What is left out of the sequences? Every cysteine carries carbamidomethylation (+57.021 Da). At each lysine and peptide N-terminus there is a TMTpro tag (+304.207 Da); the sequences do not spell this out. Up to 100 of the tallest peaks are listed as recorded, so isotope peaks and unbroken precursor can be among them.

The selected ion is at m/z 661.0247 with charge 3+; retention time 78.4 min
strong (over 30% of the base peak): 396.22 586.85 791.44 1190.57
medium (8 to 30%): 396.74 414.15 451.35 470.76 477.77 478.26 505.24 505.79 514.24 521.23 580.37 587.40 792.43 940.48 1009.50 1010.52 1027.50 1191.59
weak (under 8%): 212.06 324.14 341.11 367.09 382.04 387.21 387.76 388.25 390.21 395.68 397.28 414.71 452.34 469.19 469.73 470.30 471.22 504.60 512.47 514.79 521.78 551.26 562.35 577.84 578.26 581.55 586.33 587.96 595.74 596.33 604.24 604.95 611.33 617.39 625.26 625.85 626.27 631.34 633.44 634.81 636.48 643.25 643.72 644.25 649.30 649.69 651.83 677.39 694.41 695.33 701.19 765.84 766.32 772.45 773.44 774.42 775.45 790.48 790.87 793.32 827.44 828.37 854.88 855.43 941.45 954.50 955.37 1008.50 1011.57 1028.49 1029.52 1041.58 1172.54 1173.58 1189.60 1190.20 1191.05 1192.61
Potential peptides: {"VM(ox)FELSYPNEK": "99%"}
Modified residues: oxidation on M2
Formula: C78[13C]14H143N15[15N]4O26S
Calculated mass: 1980.0523 Da
Matched intensity: 75%
Backbone bonds with an ion: 8 of 10
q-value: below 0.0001
From protein: Large ribosomal subunit protein uL16 (rplP, A0A291QDE3)
Measured neutral mass: 1980.052 Da
Fragment annotation: 396.22 (y4^2) | 414.15 (b4^2) | 451.35 (y1) | 452.34 (y1 M+1) | 470.76 (b5^2) | 477.77 (y5^2) | 505.24 (b6-H2O^2) | 514.24 (b6^2) | 521.23 (y6^2) | 551.26 (b2) | 577.84 (y7^2) | 580.37 (y2) | 581.55 (y2 M+1) | 586.85 (b7-H2O^2) | 595.74 (b7^2) | 694.41 (y3) | 695.33 (y3 M+1) | 765.84 (b10^2) | 773.44 (y4-H2O) | 774.42 (y4-NH3) | 775.45 (y4-NH3 M+1) | 791.44 (y4) | 792.43 (y4 M+1) | 827.44 (b4) | 828.37 (b4 M+1) | 940.48 (b5) | 941.45 (b5 M+1) | 954.50 (y5) | 955.37 (y5 M+1) | 1009.50 (b6-H2O) | 1010.52 (b6-H2O M+1) | 1027.50 (b6) | 1028.49 (b6 M+1) | 1041.58 (y6) | 1172.54 (b7-H2O) | 1173.58 (b7-H2O M+1) | 1190.57 (b7)

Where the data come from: The sample is from Streptomyces formicae. The sample: material: whole-cell biomass; medium: SFM agar; time: 5 days growth. The peptides come from proteins digested with trypsin. Mass spectrometer Orbitrap Eclipse, fragmentation CID. Fragment tolerance: 0.5 m/z.